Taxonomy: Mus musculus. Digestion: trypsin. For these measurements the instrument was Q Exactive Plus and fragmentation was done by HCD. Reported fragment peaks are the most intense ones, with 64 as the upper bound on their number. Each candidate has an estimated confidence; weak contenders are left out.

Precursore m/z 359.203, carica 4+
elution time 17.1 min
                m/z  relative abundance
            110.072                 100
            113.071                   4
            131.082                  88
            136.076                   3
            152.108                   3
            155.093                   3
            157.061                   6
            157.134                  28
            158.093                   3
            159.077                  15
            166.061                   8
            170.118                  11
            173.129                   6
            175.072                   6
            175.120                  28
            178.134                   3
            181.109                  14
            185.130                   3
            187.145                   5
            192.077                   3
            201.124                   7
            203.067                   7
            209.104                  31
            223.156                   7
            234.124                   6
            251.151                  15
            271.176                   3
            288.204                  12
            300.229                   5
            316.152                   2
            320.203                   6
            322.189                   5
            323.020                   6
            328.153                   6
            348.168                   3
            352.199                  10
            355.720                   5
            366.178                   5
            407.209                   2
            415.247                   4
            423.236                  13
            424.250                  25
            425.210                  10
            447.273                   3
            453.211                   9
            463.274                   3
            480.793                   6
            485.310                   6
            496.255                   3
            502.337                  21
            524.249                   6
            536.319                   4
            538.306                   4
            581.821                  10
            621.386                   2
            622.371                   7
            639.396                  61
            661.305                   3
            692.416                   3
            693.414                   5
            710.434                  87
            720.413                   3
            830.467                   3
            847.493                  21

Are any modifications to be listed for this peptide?
Yes (hydroxyisobutyrylation on K10).

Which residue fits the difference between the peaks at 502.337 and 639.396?
That is a gap of 137.059, so it matches histidine (H) (residue mass 137.059).

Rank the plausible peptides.
1) SALSDLHAHK[+86.0368]LR (90%)

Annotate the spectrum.
m/z 175.120: y1
m/z 288.204: y2
m/z 502.337: y3
m/z 639.396: y4
m/z 320.203: y4^2
m/z 710.434: y5
m/z 355.720: y5^2
m/z 847.493: y6
m/z 424.250: y6^2
m/z 480.793: y7^2
m/z 538.306: y8^2
m/z 581.821: y9^2
m/z 159.077: b2
m/z 158.093: y1-NH3
m/z 271.176: y2-NH3
m/z 485.310: y3-NH3
m/z 621.386: y4-H2O
m/z 622.371: y4-NH3
m/z 693.414: y5-NH3
m/z 830.467: y6-NH3
m/z 131.082: a2
m/z 157.134: AL-CO internal
m/z 173.129: LS-CO internal
m/z 175.072: SD-CO internal
m/z 181.109: HA-CO internal
m/z 185.130: AL internal
m/z 201.124: LS internal
m/z 203.067: SD internal
m/z 209.104: HA internal
m/z 223.156: LH-CO internal
m/z 251.151: LH internal
m/z 316.152: LSD internal
m/z 322.189: LHA internal
m/z 352.199: HK[+86.0368] internal
m/z 366.178: DLH internal
m/z 423.236: AHK[+86.0368] internal
m/z 453.211: SDLH internal
m/z 536.319: AHK[+86.0368]L internal
m/z 110.072: imm(H)

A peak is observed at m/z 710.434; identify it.
Ion y5 is the peak at m/z 710.434: the last 5 residues (AHKLR), charge 1+.

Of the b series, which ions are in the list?
b2.

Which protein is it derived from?
Hemoglobin subunit alpha (Hba, P01942), residues 82 to 93 (not unique: other genes encoding it, 7).